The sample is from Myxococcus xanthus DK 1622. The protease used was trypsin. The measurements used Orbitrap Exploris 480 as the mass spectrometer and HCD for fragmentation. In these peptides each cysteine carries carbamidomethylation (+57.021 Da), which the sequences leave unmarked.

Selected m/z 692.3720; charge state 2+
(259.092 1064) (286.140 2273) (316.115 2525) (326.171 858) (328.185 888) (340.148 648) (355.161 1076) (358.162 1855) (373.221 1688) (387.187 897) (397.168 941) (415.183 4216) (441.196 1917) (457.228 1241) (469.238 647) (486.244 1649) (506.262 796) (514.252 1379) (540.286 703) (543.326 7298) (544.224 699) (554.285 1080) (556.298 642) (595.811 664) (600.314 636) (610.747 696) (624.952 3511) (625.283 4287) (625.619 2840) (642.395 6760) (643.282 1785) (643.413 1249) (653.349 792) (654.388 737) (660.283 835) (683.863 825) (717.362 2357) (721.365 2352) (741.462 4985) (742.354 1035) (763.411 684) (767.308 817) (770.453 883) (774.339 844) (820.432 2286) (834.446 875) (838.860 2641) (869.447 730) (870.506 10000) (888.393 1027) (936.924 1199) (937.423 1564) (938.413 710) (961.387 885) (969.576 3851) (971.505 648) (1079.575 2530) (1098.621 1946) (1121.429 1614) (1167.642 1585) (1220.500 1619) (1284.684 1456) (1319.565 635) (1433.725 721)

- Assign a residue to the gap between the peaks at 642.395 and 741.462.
  The difference is 99.067, which corresponds to valine (V), residue mass 99.068.

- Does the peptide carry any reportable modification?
  Modifications to report: none.

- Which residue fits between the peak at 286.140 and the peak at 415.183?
  With a residue mass of 129.043, glutamate (E) matches the gap of 129.043.

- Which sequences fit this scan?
  VGEEVEVVGLRPT 90%

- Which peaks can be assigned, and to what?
  m/z 259.092: int EE
m/z 286.140: b3
m/z 316.115: int GEE
m/z 328.185: int VEV
m/z 340.148: int EEV-H2O
m/z 358.162: int EEV
m/z 373.221: y3
m/z 387.187: a4
m/z 397.168: b4-H2O
m/z 415.183: b4
m/z 457.228: int EVEV
m/z 514.252: b5
m/z 543.326: y5
m/z 625.283: b6-H2O
m/z 642.395: y6
m/z 683.863: precursor-NH3 2+
m/z 741.462: y7
m/z 870.506: y8
m/z 969.576: y9
m/z 1098.621: y10
m/z 1167.642: b11
m/z 1284.684: y12

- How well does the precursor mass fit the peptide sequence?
  Theory gives m/z 692.3775; the error is then -8.0 ppm.

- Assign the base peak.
  The signal at m/z 870.506 is annotated y8: the last 8 residues (EVVGLRPT), charge 1+.

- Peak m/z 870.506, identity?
  The ion observed at m/z 870.506 is y8. It represents the last 8 residues (EVVGLRPT), charge 1+.

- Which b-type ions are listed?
  b3, b4, b5 and b11.